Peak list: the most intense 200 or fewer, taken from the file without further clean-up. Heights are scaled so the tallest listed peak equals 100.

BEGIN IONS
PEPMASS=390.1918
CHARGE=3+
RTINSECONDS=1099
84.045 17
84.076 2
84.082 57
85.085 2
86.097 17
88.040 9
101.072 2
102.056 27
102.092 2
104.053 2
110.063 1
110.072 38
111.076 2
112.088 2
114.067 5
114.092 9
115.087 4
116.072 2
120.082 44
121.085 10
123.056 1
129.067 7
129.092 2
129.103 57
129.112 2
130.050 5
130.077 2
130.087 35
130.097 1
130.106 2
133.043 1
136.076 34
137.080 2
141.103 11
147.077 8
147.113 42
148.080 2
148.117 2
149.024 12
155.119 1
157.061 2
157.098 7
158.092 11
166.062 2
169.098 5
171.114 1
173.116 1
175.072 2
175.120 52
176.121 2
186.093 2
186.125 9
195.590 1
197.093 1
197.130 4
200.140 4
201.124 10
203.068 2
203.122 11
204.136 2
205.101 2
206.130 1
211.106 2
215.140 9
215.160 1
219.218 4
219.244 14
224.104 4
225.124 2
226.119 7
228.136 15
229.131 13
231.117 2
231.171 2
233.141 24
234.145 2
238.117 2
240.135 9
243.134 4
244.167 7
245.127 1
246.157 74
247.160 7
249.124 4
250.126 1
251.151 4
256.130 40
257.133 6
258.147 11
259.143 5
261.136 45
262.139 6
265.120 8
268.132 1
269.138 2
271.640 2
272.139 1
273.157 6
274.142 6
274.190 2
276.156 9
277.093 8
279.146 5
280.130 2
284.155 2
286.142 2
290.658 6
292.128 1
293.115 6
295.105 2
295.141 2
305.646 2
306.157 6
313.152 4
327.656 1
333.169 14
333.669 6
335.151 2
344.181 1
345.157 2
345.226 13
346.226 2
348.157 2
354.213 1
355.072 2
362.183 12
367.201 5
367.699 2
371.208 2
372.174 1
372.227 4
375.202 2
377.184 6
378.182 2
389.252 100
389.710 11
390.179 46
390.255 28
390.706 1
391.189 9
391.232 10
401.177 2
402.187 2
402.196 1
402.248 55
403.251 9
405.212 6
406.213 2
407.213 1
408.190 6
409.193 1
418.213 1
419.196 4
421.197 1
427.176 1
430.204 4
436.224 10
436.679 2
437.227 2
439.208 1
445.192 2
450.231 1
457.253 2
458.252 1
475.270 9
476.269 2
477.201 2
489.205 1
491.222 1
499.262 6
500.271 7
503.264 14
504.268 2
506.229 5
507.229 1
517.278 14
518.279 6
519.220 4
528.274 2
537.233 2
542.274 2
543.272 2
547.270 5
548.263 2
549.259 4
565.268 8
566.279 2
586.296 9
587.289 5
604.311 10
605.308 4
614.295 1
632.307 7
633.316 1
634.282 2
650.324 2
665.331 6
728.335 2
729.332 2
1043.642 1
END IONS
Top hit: SK(+57.02)YESDGVAR
Assignment confidence: 50%
Competing matches: (+57.02)-SKYESDGVAR [25%]
The site of the modification is ambiguous.
Precursor neutral mass: 1167.554 Da
Peak identities for the leading candidate: 175.120 is y1+ | 246.157 is y2+ | 345.226 is y3+ | 173.116 is y3++ | 402.248 is y4+ | 517.278 is y5+ | 259.143 is y5++ | 604.311 is y6+ | 273.157 is b2+ | 436.224 is b3+ | 565.268 is b4+ | 158.092 is y1-NH3+ | 229.131 is y2-NH3+ | 499.262 is y5-H2O+ | 586.296 is y6-H2O+ | 587.289 is y6-NH3+ | 256.130 is b2-NH3+ | 418.213 is b3-H2O+ | 419.196 is b3-NH3+ | 634.282 is b5-H2O+ | 228.136 is internal GVA | 84.045 is imm. E-H2O | 88.040 is imm. D | 102.056 is imm. E | 112.088 is imm. R-NH3 | 136.076 is imm. Y | 137.080 is imm. Y M+1 | 176.121 is y1+ M+1 | 247.160 is y2+ M+1 | 257.133 is b2-NH3+ M+1 | 346.226 is y3+ M+1 | 403.251 is y4+ M+1 | 437.227 is b3+ M+1 | 518.279 is y5+ M+1

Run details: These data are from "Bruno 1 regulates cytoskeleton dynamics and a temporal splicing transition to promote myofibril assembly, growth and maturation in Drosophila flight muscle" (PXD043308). Biological source: Drosophila melanogaster. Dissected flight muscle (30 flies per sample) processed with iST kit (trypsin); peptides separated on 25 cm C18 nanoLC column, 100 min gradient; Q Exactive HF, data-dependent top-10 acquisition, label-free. Conditions of this sample: material: flight muscle. Enzyme: trypsin. Mass spectrometer: Q Exactive HF. Fragmentation method: HCD.